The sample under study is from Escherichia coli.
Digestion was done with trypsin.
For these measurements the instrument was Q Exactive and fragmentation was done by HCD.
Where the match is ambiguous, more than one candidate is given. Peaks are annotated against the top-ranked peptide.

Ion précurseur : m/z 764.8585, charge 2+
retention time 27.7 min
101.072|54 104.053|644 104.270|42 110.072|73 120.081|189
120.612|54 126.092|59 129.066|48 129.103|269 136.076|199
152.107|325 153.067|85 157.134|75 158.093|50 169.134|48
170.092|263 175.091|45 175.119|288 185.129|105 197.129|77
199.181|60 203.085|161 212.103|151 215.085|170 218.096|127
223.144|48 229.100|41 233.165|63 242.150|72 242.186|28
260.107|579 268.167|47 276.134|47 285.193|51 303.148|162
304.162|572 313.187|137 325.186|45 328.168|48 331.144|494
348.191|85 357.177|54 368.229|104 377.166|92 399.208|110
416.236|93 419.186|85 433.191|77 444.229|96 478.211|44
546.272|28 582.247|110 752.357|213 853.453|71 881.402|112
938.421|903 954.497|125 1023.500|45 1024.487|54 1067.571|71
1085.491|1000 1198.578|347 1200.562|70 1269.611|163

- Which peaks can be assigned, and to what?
  y1 = 175.12 | y2 = 304.16 | y3 = 419.19 | y4 = 582.25 | y5 = 752.36 | y6 = 881.40 | y7 = 938.42 | y8 = 1085.49 | y9 = 1198.58 | y10 = 1269.61 | b2 = 129.07 | b3 = 260.11 | b4 = 331.14 | b5 = 444.23 | y1-NH3 = 158.09 | a2 = 101.07 | a4 = 303.15 | a5 = 416.24 | AL-CO internal = 157.13 | AM-CO internal = 175.09 | AL internal = 185.13 | AM internal = 203.09 | GEK(+42.01) internal = 357.18 | M immonium = 104.05 | F immonium = 120.08 | K(ac)-NH3 immonium = 126.09 | Y immonium = 136.08

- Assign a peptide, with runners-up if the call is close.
  GAMALFGEK(+42.01)YDER
Probability correct: 90%

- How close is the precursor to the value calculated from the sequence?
  The calculated m/z comes out at 764.8587, for an error of -0.2 ppm.

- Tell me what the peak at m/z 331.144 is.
  m/z 331.144 represents b4, namely the first 4 residues (GAMA), charge 1+.

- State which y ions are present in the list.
  y1, y2, y3, y4, y5, y6, y7, y8, y9 and y10.

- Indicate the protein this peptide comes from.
  Alanine--tRNA ligase (alaS, Q8X3W8), residues 640 to 652.